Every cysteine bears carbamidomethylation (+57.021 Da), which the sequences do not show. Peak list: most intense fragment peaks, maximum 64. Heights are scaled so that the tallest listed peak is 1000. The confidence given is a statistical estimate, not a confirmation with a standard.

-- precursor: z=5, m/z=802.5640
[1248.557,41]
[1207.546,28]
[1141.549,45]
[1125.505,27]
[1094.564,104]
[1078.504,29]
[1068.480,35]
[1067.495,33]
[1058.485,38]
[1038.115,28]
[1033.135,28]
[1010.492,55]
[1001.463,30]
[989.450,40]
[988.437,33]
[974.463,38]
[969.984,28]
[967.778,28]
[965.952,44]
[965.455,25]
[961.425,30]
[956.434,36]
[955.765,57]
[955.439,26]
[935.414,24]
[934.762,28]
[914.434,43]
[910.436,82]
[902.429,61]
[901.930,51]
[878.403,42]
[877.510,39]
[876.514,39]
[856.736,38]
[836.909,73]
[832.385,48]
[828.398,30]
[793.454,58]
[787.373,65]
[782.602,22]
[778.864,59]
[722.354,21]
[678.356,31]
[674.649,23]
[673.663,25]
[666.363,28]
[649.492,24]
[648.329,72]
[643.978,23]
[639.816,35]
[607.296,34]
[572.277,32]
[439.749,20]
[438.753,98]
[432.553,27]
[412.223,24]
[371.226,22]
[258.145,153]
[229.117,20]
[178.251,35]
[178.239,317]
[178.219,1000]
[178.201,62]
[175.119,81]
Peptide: SGILGENNNM(+15.99)VTMHDVM(+15.99)DAQFVYDNSRDESYLRR (confidence 0.30); or SGILGENNNMVTM(+15.99)HDVM(+15.99)DAQFVYDNSRDESYLRR (confidence 0.30); or SGILGENNNM(+15.99)VTM(+15.99)HDVMDAQFVYDNSRDESYLRR (confidence 0.30)
Positional isomers that this scan does not fully resolve.
Precursor neutral mass: 4007.784 Da
Interpreted peaks for the leading candidate:
[1248.557,41] ?
[1207.546,28] ?
[1141.549,45] ?
[1125.505,27] ?
[1094.564,104] y8
[1078.504,29] ?
[1068.480,35] ?
[1067.495,33] y17++
[1058.485,38] y17-H2O++
[1038.115,28] ?
[1033.135,28] ?
[1010.492,55] ?
[1001.463,30] y16-NH3++
[989.450,40] ?
[988.437,33] y24+++
[974.463,38] y15++
[969.984,28] ?
[967.778,28] ?
[965.952,44] y15-NH3++
[965.455,25] y15-H2O++
[961.425,30] ?
[956.434,36] ?
[955.765,57] y23+++ 13C
[955.439,26] y23+++
[935.414,24] ?
[934.762,28] ?
[914.434,43] ?
[910.436,82] y14++
[902.429,61] y14-NH3++ 13C
[901.930,51] y14-NH3++
[878.403,42] ?
[877.510,39] ?
[876.514,39] ?
[856.736,38] ?
[836.909,73] y13++
[832.385,48] y20+++
[828.398,30] y13-NH3++
[793.454,58] ?
[787.373,65] y12++
[782.602,22] ?
[778.864,59] y12-NH3++
[722.354,21] ?
[678.356,31] ?
[674.649,23] ?
[673.663,25] y16+++
[666.363,28] ?
[649.492,24] ?
[648.329,72] y10++
[643.978,23] ?
[639.816,35] y10-NH3++
[607.296,34] y14+++
[572.277,32] ?
[439.749,20] ?
[438.753,98] ?
[432.553,27] y10+++
[412.223,24] y6++
[371.226,22] b4
[258.145,153] b3
[229.117,20] ?
[178.251,35] ?
[178.239,317] ?
[178.219,1000] ?
[178.201,62] ?
[175.119,81] y1

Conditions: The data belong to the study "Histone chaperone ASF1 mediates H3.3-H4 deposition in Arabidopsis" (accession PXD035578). The analysed material came from Arabidopsis thaliana. Experimental condition: strain: Col-0; method: IP-MS, 140 min gradient, Orbitrap. Protease for the digest: trypsin. Ion dissociation was performed by HCD.